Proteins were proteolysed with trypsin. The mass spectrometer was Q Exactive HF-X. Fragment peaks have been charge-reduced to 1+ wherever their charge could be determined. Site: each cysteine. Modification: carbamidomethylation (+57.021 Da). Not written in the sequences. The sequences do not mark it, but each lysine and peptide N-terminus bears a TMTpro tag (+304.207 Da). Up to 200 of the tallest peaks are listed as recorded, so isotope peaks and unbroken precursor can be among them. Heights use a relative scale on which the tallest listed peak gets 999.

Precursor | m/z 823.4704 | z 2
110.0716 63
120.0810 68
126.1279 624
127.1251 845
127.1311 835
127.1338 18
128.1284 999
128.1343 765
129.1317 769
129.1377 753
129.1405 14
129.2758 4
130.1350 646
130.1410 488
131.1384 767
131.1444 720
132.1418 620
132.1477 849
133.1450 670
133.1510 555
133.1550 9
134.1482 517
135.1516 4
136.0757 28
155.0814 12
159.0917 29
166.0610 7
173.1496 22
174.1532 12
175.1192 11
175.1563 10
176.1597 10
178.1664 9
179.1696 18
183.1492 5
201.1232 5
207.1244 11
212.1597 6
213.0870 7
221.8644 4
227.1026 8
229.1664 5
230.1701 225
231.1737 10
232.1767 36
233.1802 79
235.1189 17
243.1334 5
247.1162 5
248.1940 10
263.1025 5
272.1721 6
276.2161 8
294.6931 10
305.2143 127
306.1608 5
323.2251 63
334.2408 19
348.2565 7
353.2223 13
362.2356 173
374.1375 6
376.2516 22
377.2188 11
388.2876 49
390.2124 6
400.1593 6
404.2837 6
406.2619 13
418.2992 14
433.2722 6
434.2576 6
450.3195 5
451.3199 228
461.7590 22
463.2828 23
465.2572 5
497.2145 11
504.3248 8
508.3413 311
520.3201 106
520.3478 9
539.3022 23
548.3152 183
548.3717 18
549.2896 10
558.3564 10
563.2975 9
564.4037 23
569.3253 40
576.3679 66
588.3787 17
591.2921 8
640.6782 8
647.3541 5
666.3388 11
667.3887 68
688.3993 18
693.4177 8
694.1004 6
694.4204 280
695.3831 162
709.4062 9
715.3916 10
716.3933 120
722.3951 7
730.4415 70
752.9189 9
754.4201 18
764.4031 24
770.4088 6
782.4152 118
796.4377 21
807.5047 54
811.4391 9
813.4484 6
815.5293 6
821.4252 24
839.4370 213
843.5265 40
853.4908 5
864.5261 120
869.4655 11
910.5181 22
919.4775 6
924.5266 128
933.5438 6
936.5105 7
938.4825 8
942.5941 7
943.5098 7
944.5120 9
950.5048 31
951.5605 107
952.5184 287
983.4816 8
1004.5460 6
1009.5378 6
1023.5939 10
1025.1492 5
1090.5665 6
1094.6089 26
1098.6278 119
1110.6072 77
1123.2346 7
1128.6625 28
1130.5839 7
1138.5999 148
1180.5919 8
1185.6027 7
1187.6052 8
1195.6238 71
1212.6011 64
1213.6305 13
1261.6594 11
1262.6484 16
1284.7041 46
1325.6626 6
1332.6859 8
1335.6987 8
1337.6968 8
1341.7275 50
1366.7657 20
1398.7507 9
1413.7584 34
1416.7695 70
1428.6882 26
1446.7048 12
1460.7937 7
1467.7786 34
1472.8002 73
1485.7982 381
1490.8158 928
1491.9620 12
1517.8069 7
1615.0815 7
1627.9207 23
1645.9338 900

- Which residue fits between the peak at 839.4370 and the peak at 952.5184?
  Subtraction gives 113.0814, which matches the residue mass of leucine or isoleucine (L/I) (113.0841).

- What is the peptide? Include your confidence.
  GWFSGLWGK
Match probability: 99%

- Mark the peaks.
  imm(F) = 120.0810, tag reporter = 126.1279, tag reporter = 127.1251, tag reporter = 127.1311, tag reporter = 127.1338, tag reporter = 128.1284, tag reporter = 128.1343, tag reporter = 129.1317, tag reporter = 129.1377, tag reporter = 129.1405, tag reporter = 130.1350, tag reporter = 130.1410, tag reporter = 131.1384, tag reporter = 131.1444, tag reporter = 132.1418, tag reporter = 132.1477, tag reporter = 133.1450, tag reporter = 133.1510, tag reporter = 133.1550, tag reporter = 134.1482, tag reporter = 135.1516, imm(W) = 159.0917, intact tag = 305.2143, a1 = 334.2408, b1 = 362.2356, y1 = 451.3199, y2 = 508.3413, a2 = 520.3201, b2 = 548.3152, a3 = 667.3887, y3 = 694.4204, b3 = 695.3831, a4 = 754.4201, b4-H2O = 764.4031, b4 = 782.4152, y4 = 807.5047, a5 = 811.4391, b5-H2O = 821.4252, b5 = 839.4370, y5 = 864.5261, a6 = 924.5266, y6-H2O = 933.5438, y6 = 951.5605, b6 = 952.5184, y7 = 1098.6278, a7 = 1110.6072, b7 = 1138.5999, b8 = 1195.6238, y8 = 1284.7041, precursor = 1645.9338

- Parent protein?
  Vacuolar protein sorting-associated protein 13C-like (LOC112542018, A0A9F5N583), residues 252 to 260.

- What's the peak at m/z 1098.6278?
  Peak m/z 1098.6278 -> y7: the last 7 residues (FSGLWGK), charge 1+.

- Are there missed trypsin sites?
  None present.